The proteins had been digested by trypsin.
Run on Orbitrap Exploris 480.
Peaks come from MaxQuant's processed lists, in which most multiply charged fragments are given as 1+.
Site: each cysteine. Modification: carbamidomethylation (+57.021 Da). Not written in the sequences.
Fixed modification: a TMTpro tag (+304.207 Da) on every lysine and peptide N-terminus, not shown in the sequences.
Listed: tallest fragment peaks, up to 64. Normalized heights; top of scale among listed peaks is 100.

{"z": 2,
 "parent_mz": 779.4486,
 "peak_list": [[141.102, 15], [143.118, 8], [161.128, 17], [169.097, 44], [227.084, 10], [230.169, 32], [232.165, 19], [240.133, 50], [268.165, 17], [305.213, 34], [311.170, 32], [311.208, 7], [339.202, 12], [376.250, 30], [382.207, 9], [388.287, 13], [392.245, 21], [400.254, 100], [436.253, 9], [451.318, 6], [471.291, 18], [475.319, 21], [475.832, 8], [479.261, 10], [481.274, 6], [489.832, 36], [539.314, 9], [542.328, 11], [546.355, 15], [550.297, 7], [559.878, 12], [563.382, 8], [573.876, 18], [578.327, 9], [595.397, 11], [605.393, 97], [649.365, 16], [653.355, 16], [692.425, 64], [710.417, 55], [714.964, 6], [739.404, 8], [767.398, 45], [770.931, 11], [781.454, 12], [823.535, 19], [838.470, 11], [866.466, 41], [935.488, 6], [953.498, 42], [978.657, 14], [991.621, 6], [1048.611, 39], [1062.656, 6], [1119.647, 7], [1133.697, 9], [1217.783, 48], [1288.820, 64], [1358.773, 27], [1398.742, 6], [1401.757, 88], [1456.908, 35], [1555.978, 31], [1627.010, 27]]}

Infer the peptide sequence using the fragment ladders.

Precursor (2+) at m/z 779.4486: neutral mass 1556.883 Da.

y ions, from the C-terminus, starting at water plus a proton (19.018):
y1 451.318: +432.300 = K(+304.21)
y3 605.393: +154.075 = a gap, perhaps G + P
y4 692.425: +87.032 = S
Delta (MH+ - last y): 865.46 = a gap that this step does not resolve

b series, N-terminal residue first, counted from a proton (1.007):
b1 392.245: +391.238 = S with the terminal +304.21
b2 539.314: +147.069 = F
b3 653.355: +114.041 = N
b4 767.398: +114.043 = N
b5 866.466: +99.068 = V
b6 953.498: +87.032 = S
MH+ - H2O - last b ion: 586.38 = a gap that this step does not resolve

Combined: SFNNVS[154.075]K. These steps give only the mass of each gap.

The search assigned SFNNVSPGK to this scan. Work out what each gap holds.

The gap of 154.075 is PG, calculated 154.074.
Calculated mass 1556.881 Da; observed 1556.883 Da.

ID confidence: 0.99
Annotated peaks: cleaved tag at 305.21; b1 at 392.25; y1 at 451.32; b2 at 539.31; y3 at 605.39; b3 at 653.36; y4 at 692.43; a4 at 739.40; b4 at 767.40; precursor-NH3++ at 770.93; a5 at 838.47; b5 at 866.47; b6-H2O at 935.49; b6 at 953.50